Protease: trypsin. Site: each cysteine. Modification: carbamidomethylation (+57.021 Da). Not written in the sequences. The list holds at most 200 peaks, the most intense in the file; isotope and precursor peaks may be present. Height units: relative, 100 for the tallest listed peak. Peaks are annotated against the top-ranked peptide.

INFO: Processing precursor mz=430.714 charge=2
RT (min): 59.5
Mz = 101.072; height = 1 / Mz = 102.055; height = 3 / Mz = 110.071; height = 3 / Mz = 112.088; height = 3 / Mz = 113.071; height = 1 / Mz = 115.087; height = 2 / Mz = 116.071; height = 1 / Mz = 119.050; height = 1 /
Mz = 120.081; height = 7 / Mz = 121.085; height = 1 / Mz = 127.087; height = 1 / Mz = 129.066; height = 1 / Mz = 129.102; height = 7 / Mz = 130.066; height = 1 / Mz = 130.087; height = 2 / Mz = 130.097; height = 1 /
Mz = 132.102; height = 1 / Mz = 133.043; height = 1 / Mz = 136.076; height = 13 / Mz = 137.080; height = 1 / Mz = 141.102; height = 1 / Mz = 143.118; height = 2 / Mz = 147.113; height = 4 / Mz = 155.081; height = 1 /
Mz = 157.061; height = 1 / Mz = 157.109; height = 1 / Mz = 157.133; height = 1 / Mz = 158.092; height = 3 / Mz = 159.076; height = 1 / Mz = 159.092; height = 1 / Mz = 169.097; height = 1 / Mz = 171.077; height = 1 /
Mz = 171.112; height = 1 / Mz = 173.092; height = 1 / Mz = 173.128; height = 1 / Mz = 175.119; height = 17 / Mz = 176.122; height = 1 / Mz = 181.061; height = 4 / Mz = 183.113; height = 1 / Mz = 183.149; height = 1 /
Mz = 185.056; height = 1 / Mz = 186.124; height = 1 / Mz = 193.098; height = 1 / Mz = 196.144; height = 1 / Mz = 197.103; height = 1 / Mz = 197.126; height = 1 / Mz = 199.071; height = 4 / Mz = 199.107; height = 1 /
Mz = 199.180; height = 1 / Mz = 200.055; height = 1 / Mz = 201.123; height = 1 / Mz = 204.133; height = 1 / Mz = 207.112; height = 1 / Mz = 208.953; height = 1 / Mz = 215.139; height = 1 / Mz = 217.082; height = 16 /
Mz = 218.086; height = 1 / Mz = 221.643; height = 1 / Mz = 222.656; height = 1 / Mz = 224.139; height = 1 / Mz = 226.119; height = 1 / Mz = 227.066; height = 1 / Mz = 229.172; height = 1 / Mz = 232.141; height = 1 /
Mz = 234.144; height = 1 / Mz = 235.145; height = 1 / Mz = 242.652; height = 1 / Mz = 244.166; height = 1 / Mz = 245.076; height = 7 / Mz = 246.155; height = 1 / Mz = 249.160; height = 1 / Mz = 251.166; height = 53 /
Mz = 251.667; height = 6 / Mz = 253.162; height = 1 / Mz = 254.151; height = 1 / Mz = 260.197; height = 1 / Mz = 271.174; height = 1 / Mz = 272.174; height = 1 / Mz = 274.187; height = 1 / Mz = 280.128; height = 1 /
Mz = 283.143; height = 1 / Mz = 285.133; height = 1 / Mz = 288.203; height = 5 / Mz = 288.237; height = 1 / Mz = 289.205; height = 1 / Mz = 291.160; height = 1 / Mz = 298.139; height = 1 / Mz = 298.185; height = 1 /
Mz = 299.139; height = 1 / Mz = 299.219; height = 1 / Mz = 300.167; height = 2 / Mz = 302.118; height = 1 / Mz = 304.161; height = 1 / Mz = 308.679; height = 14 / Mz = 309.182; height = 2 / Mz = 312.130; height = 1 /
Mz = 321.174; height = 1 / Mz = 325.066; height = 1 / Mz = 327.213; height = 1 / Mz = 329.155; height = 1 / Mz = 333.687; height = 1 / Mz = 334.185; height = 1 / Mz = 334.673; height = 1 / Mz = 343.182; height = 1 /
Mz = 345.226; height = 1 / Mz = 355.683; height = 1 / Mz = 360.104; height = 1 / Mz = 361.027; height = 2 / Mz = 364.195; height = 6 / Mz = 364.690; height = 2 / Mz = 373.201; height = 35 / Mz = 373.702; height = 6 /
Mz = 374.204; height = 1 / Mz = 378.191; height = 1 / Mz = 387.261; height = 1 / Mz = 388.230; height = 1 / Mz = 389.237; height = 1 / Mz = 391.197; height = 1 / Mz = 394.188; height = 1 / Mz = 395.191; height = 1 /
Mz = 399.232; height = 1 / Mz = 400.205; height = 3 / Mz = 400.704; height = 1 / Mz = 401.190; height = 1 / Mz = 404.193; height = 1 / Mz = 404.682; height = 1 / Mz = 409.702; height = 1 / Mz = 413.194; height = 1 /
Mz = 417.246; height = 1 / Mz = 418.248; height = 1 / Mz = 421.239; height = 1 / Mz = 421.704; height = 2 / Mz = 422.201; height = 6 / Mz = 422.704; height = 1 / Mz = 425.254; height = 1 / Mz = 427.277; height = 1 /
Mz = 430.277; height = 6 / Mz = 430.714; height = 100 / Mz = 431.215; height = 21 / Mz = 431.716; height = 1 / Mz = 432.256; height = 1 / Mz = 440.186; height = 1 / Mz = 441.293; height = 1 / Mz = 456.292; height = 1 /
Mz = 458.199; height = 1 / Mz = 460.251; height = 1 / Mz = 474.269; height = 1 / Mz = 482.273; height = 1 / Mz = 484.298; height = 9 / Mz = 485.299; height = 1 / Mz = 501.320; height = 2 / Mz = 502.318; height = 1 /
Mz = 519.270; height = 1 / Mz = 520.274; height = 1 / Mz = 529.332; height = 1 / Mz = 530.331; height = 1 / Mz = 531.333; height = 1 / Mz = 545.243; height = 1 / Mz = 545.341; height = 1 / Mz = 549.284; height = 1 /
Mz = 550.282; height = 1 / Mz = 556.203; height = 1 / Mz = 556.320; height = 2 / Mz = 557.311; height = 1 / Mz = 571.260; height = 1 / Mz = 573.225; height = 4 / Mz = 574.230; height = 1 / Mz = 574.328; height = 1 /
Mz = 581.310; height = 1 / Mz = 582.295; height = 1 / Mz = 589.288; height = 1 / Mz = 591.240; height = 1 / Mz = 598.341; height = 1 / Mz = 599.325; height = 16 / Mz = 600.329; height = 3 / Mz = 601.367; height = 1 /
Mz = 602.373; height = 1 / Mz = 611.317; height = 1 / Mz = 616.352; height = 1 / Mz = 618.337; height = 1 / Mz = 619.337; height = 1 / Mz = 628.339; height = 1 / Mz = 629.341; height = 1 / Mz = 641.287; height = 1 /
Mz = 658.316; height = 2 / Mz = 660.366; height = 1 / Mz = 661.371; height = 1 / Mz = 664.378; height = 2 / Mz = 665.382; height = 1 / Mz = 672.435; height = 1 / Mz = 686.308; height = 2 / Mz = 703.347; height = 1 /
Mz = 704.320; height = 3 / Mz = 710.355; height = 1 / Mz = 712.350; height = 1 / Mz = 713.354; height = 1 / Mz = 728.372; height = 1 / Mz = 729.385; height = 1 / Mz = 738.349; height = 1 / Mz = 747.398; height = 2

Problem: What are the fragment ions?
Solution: y(1) +R 175.12, y(2) +L 288.20, y(4) +GR 501.32, y(4)^2+ 251.17, y(5) +D 616.35, y(5)^2+ 308.68, y(6)^2+ +E 373.20, b(2) +DE 245.08, b(3) +D 360.10, b(5) +GR 573.23, b(6) +L 686.31, y(1)-18 157.11, y(1)-17 158.09, y(2)-17 271.17, y(3)-17 427.28, y(4)-17 484.30, y(4)-17^2+ 242.65, y(5)-18 598.34, y(5)-17 599.33, y(5)-17^2+ 300.17, y(6)-17 728.37, y(6)-18^2+ 364.20, y(6)-17^2+ 364.69, b(2)-18 227.07, b(5)-17 556.20, a(2) 217.08, a(6) 658.32, prec-18^2+ 421.70, prec-17^2+ 422.20, prec^2+ 430.71, GRL internal 327.21, DGR internal 329.16, EDGR internal 458.20, imm E 102.06, imm R-17 112.09, y(1) isotope 176.12, a(2) isotope 218.09, y(4)^2+ isotope 251.67, y(2) isotope 289.21, y(5)^2+ isotope 309.18, y(6)^2+ isotope 373.70, y(6)^2+ 2nd isotope 374.20, prec-17^2+ isotope 422.70, prec^2+ isotope 431.22, prec^2+ 2nd isotope 431.72, y(4)-17 isotope 485.30, b(5) isotope 574.23, y(5)-17 isotope 600.33

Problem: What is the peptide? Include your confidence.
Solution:
  DEDGRLR	98%

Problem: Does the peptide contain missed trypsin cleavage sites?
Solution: The count is 1, after R5.

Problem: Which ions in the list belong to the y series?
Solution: y1, y2, y4, y5 and y6.

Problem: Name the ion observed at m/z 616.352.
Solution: m/z 616.352 is labelled y(5), which refers to the last 5 residues (DGRLR), charge 1+.

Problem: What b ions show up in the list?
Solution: b2, b3, b5 and b6.